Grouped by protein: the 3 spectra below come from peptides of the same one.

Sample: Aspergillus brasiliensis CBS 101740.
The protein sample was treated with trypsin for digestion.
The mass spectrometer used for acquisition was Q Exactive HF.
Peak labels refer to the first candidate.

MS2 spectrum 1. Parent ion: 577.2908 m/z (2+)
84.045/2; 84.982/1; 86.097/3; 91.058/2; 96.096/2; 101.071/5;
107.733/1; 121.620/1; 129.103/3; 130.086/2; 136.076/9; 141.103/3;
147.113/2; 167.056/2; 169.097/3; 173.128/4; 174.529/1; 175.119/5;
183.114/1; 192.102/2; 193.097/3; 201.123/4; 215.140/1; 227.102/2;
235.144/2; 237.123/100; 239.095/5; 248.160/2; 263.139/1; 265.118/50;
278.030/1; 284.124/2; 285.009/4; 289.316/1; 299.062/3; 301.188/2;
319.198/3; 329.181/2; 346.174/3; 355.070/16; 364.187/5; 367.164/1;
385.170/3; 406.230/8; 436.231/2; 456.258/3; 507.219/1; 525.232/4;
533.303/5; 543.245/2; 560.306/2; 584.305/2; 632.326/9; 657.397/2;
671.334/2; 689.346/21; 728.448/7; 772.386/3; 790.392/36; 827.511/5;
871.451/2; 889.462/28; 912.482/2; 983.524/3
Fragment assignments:
147.113: y1 +K
248.160: y2 +T
319.198: y3 +A
406.230: y4 +S
632.326: y6 +PE
689.346: y7 +G
790.392: y8 +T
889.462: y9 +V
265.118: b2 +TY
364.187: b3 +V
129.103: y1-H2O
130.086: y1-NH3
301.188: y3-H2O
671.334: y7-H2O
772.386: y8-H2O
871.451: y9-H2O
436.231: y9-H2O 2+
346.174: b3-H2O
237.123: a2
173.128: int. VT-CO
183.114: int. VT-H2O
201.123: int. VT
227.102: int. PE
235.144: int. YV-CO
263.139: int. YV
284.124: int. GPE
385.170: int. TGPE
84.045: Imm-E-H2O
136.076: Imm-Y
Proposed peptide: TYVTGPESATK 0.99

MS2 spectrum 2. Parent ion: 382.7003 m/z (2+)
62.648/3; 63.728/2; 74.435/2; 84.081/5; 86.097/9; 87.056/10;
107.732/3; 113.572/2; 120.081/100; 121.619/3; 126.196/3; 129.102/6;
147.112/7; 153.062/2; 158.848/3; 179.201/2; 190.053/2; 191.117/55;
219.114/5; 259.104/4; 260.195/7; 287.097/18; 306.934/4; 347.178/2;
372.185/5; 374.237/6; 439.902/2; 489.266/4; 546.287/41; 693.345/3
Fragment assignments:
147.112: y1 +K
260.195: y2 +L
374.237: y3 +N
489.266: y4 +D
546.287: y5 +G
693.345: y6 +F
347.178: y6 2+
219.114: b2 +AF
129.102: y1-H2O
191.117: a2
287.097: int. GDN
84.081: Imm-K-NH3
86.097: Imm-L/I
87.056: Imm-N
120.081: Imm-F
Proposed peptide: AFGDNLK 0.99

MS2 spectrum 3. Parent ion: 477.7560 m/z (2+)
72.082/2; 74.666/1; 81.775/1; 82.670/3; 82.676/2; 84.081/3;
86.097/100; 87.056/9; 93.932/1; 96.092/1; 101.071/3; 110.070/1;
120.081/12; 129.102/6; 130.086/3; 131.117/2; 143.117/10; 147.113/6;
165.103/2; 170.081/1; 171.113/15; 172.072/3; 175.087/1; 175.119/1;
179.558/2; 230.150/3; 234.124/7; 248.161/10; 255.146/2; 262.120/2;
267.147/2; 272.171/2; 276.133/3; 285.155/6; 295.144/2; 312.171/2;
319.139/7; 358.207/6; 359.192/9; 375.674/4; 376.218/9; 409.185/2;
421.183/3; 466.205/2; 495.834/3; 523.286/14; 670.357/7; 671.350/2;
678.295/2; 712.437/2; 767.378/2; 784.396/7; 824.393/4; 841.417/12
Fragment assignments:
147.113: y1 +K
248.161: y2 +T
376.218: y3 +Q
523.286: y4 +F
670.357: y5 +F
784.396: y6 +N
841.417: y7 +G
171.113: b2 +LG
285.155: b3 +N
129.102: y1-H2O
130.086: y1-NH3
230.150: y2-H2O
358.207: y3-H2O
359.192: y3-NH3
767.378: y6-NH3
824.393: y7-NH3
267.147: b3-H2O
143.117: a2
172.072: int. GN
234.124: int. NF-CO
262.120: int. NF
276.133: int. FQ
295.144: int. FF
319.139: int. GNF
409.185: int. NFF
466.205: int. GNFF
84.081: Imm-K-NH3
86.097: Imm-L/I
87.056: Imm-N
101.071: Imm-Q
120.081: Imm-F
Proposed peptide: LGNFFQTK 0.99

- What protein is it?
  Dienelactone hydrolase domain-containing protein (ASPBRDRAFT_45203, A0A1L9UE08).

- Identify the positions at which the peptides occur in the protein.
  TYVTGPESATK (69-79), LGNFFQTK (138-145), AFGDNLK (235-241).

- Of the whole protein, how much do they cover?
  Together they cover 26 out of 287 residues (9%).